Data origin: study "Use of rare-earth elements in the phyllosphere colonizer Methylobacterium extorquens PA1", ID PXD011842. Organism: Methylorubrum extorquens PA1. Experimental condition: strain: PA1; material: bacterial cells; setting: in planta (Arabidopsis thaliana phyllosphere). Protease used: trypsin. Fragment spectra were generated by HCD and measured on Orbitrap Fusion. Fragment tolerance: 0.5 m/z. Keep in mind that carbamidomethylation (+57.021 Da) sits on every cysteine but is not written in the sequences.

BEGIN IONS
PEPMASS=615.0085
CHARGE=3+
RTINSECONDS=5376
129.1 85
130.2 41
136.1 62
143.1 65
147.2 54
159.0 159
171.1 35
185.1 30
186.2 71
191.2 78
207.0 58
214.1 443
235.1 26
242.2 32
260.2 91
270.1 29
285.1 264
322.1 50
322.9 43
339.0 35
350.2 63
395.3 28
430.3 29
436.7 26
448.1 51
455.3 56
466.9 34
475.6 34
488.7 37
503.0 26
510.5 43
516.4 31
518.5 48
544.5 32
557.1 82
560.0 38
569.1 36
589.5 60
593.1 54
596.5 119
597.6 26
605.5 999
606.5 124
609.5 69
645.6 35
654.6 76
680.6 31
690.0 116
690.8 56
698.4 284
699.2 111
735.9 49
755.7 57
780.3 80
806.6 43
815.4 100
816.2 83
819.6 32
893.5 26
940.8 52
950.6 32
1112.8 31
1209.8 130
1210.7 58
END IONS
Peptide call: (+43.01)-GLAYWPGDGKTPALILK
Estimated probability: 85%
Close rivals: anything else (15%)
Mods: carbamylation on the N-terminus | Formula: C87H135N21O23 | Precursor mass error: -0.2 ppm | Explained intensity: 62% | Backbone bonds with an ion: 10 of 16 | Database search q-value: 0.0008 | Neutral mass: 1842.004 Da
Fragment ions: 605.5 is y12^2+ | 214.1 is b2 | 698.4 is y13^2+ | 285.1 is b3 | 159.0 is Imm-W | 1209.8 is y12 | 596.5 is y12-H2O^2+ | 815.4 is y15^2+ | 260.2 is y2 | 129.1 is y1-H2O | 557.1 is y11^2+ | 780.3 is y14^2+ | 654.6 is y6 | 186.2 is a2 | 136.1 is Imm-Y | 1210.7 is y12 isotope | 147.2 is y1 | 940.8 is y9 | 735.9 is b14^2+ | 242.2 is y2-H2O | 1112.8 is y11